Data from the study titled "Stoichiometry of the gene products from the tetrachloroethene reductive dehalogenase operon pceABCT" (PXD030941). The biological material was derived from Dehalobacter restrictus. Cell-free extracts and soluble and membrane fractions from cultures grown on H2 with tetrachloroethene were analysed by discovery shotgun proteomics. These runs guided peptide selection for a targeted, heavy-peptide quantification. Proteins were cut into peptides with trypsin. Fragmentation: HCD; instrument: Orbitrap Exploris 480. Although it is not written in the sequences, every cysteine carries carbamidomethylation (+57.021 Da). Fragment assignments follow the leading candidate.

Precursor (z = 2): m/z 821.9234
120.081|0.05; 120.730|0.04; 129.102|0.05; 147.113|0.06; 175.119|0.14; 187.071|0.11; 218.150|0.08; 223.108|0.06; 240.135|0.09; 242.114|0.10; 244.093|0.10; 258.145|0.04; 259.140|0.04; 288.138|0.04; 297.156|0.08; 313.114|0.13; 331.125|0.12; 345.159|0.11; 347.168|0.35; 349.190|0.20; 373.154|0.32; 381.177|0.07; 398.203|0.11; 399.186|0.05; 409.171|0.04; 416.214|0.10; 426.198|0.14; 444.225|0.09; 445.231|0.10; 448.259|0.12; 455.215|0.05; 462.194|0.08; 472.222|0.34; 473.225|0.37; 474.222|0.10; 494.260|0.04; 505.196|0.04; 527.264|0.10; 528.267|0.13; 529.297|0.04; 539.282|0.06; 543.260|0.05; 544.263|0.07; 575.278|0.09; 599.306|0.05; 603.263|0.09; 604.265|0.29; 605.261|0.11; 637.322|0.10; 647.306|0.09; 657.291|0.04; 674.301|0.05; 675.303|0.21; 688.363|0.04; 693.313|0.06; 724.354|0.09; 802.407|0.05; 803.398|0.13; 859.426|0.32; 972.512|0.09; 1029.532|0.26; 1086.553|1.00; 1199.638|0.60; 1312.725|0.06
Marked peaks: 175.119 y1; 347.168 y3; 462.194 y4; 575.278 y5; 688.363 y6; 802.407 y7; 859.426 y8; 972.512 y9; 1029.532 y10; 1086.553 y11; 1199.638 y12; 1312.725 y13; 187.071 b2; 244.093 b3; 331.125 b4; 313.114 b4-H2O; 426.198 b5-H2O; 539.282 b6-H2O; 240.135 internal-GSI-H2O; 258.145 internal-GSI
Likeliest peptide: GEGSILGGLGNLLDGDR
Certainty: 0.99
Other candidates: -
Modifications: none | Chemical formula: C68H115N21O26 | Precursor mass error: +0.0 ppm | Bond coverage: 14 of 16 | Precursor neutral mass: 1641.832 Da | Residues the ladder does not order: G1-E2, G15-D16